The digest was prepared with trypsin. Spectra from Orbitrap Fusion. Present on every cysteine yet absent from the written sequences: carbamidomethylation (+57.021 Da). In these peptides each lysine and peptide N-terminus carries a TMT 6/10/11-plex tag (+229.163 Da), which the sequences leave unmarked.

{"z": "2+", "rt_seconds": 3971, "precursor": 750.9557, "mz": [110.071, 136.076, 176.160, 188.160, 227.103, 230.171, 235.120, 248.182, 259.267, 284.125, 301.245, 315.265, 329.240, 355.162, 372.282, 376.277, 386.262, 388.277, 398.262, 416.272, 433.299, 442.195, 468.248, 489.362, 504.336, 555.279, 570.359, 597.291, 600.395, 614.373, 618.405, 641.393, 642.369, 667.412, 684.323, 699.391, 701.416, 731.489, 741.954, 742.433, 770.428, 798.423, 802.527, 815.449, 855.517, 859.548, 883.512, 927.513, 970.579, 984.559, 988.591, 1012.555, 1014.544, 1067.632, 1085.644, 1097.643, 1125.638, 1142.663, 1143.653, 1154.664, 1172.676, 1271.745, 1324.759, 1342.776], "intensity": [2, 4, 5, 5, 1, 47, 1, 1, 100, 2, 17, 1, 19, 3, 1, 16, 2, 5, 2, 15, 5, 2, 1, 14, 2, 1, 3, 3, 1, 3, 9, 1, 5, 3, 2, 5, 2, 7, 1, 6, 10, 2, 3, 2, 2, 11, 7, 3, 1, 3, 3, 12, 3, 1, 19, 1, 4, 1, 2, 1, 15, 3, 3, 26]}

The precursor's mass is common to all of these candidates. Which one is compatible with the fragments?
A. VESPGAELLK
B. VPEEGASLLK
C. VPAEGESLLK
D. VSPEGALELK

Option: D; peptide: VSPEGALELK. Matches (b and y ions) = 12 for A, 6 for B, 6 for C and 17 for D.

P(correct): 0.99
Marked peaks: 230.171 (tag ion); 329.240 (b1); 1085.644 (y8); 301.245 (a1); 376.277 (y1); 1172.676 (y9); 416.272 (b2); 489.362 (y2); 1012.555 (b8); 859.548 (y6); 770.428 (b6); 618.405 (y3); 883.512 (b7); 731.489 (y4); 742.433 (a6); 699.391 (b5); 642.369 (b4); 388.277 (a2); 1125.638 (b9); 988.591 (y7); 802.527 (y5); 355.162 (int. PEGA); 984.559 (a8); 614.373 (a4); 597.291 (int. PEGALE); 284.125 (int. PEG); 855.517 (a7); 398.262 (b2-H2O); 600.395 (y3-H2O); 1154.664 (y9-H2O); 741.954 (precursor-H2O²⁺); 468.248 (int. PEGAL); 227.103 (int. PE); 970.579 (y7-H2O); 1067.632 (y8-H2O); 1097.643 (a9)